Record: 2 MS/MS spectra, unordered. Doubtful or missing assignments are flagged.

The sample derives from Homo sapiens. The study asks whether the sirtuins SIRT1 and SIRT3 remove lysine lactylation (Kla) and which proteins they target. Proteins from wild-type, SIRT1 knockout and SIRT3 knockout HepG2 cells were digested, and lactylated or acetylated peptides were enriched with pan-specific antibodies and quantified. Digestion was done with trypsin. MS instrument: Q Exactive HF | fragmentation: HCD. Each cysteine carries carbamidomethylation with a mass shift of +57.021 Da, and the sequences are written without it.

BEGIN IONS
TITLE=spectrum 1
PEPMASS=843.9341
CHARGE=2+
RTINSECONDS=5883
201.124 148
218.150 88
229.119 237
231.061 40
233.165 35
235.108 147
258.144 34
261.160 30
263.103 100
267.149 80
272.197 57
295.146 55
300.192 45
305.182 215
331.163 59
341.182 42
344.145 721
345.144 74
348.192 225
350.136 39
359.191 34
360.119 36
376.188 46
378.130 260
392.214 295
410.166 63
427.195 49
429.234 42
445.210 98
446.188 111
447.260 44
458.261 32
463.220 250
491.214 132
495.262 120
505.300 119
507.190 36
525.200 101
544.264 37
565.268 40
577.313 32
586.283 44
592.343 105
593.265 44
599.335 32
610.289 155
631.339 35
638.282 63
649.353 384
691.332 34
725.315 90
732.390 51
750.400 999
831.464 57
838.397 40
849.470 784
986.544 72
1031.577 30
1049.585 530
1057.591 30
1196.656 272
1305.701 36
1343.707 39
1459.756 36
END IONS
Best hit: LDDFFK[Lactyl]VTGSLSSAK [moderate]
Labelled peaks:
m/z 201.12: a2
m/z 218.15: y2
m/z 229.12: b2
m/z 231.06: internal-DD
m/z 235.11: internal-DF-CO
m/z 258.14: internal-VTG
m/z 263.10: internal-DF
m/z 267.15: internal-FF-CO
m/z 272.20: internal-K[Lactyl]V-CO
m/z 295.15: internal-FF
m/z 300.19: internal-K[Lactyl]V
m/z 305.18: y3
m/z 344.15: b3
m/z 348.19: internal-FK[Lactyl]
m/z 359.19: internal-TGSL
m/z 378.13: internal-DDF
m/z 392.21: y4
m/z 447.26: internal-FK[Lactyl]V
m/z 458.26: internal-K[Lactyl]VTG
m/z 463.22: a4
m/z 491.21: b4
m/z 495.26: internal-FFK[Lactyl]
m/z 505.30: y5
m/z 525.20: internal-DDFF
m/z 610.29: a5
m/z 631.34: y7-H2O
m/z 638.28: b5
m/z 649.35: y7
m/z 732.39: y8-H2O
m/z 750.40: y8
m/z 831.46: y9-H2O
m/z 838.40: b6
m/z 849.47: y9
m/z 1031.58: y10-H2O
m/z 1049.59: y10
m/z 1196.66: y11

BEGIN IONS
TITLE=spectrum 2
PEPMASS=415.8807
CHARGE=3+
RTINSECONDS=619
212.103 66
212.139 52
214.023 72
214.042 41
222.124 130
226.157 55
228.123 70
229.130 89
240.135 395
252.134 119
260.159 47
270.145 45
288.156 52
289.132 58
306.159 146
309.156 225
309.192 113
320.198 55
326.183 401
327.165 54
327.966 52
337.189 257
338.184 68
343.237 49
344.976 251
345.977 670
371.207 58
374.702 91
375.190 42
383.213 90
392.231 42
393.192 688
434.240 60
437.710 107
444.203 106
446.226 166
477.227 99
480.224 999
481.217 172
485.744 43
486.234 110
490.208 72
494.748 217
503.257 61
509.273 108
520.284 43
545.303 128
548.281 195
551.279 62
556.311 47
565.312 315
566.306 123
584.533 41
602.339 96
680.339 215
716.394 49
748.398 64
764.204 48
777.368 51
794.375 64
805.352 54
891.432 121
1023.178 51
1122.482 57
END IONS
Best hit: EKPPNK[Lactyl]SSMR [moderate]
Labelled peaks:
m/z 212.10: internal-PN
m/z 226.16: internal-KP
m/z 240.14: b2-H2O
m/z 260.16: internal-K[Lactyl]S-CO
m/z 270.15: internal-K[Lactyl]S-H2O
m/z 288.16: internal-K[Lactyl]S
m/z 289.13: y2-NH3
m/z 306.16: y2
m/z 309.16: internal-PPN
m/z 337.19: b3-H2O
m/z 374.70: b6-H2O++
m/z 375.19: b6-NH3++
m/z 393.19: y3
m/z 434.24: b4-H2O
m/z 437.71: y7-NH3++
m/z 446.23: y7++
m/z 480.22: y4
m/z 485.74: y8-H2O++
m/z 486.23: y8-NH3++
m/z 494.75: y8++
m/z 509.27: internal-PPNK[Lactyl]
m/z 548.28: b5-H2O
m/z 680.34: y5
m/z 748.40: b6-H2O
m/z 794.38: y6
m/z 891.43: y7